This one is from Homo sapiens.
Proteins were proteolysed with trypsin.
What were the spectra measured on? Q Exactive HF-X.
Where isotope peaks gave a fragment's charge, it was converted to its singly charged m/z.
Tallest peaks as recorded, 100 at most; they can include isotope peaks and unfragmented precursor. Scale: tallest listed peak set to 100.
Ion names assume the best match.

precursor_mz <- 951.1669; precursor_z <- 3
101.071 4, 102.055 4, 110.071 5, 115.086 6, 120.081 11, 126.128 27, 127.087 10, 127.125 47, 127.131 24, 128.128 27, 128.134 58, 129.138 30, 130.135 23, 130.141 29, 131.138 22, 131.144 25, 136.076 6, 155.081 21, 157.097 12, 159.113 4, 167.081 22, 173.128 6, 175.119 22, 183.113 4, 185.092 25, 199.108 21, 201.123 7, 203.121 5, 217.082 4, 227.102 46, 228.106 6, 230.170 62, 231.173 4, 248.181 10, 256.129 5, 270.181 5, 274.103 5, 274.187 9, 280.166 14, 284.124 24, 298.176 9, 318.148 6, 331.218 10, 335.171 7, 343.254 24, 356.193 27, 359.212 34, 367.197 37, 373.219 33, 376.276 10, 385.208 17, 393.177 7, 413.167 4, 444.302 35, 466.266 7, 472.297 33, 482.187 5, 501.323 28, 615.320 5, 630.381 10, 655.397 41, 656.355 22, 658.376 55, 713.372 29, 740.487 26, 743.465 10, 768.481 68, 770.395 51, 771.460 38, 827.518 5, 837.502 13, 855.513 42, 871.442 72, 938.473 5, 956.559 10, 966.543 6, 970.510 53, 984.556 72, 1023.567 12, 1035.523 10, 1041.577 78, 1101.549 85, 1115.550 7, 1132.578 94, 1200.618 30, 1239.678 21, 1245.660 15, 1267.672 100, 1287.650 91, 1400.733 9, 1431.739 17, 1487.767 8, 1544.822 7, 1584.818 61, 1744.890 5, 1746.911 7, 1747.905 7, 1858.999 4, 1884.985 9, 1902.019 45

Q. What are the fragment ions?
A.
175.119,y1+ +R
373.219,y3+ +PT
656.355,y5+ +PW
713.372,y6+ +G
770.395,y7+ +G
871.442,y8+ +T
970.510,y9+ +V
1101.549,y10+ +M
1200.618,y11+ +V
1287.650,y12+ +S
1400.733,y13+ +I
1487.767,y14+ +S
1584.818,y15+ +P
343.254,b1+ +(tmt)-L
444.302,b2+ +T
501.323,b3+ +G
655.397,b5+ +PG
768.481,b6+ +L
855.513,b7+ +S
984.556,b8+ +E
1041.577,b9+ +G
1267.672,b11+ +PE
356.193,y3-NH3+
837.502,b7-H2O+
966.543,b8-H2O+
1023.567,b9-H2O+
740.487,a6+
827.518,a7+
956.559,a8+
1239.678,a11+
127.087,internal GP-CO
155.081,internal GP
157.097,internal PS-CO
167.081,internal PS-H2O
173.128,internal LS-CO
183.113,internal LS-H2O
185.092,internal PS
199.108,internal PT
201.123,internal LS
217.082,internal SE
227.102,internal PE
256.129,internal TGP
274.103,internal SEG
280.166,internal PSI-H2O
284.124,internal EGP
298.176,internal PSI
318.148,internal SVM
385.208,internal PSIS
413.167,internal EGPE
615.320,internal PSISVM
102.055,E immonium
230.170,cleaved tag
126.128,reporter ion
127.125,reporter ion
127.131,reporter ion
128.128,reporter ion
128.134,reporter ion
129.138,reporter ion
130.135,reporter ion
130.141,reporter ion
131.138,reporter ion
131.144,reporter ion
228.106,internal PE isotope
231.173,cleaved tag isotope

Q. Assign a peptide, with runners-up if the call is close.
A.
- (tmt)-LTGPGLSEGPEPSISVMVTGGPWPTR [99%]

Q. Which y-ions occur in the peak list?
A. y1, y3, y5, y6, y7, y8, y9, y10, y11, y12, y13, y14 and y15.

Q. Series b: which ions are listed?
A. b1, b2, b3, b5, b6, b7, b8, b9 and b11.

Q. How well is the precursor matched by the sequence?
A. Theory gives m/z 951.1669; the error is then 0.0 ppm.

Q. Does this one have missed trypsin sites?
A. None.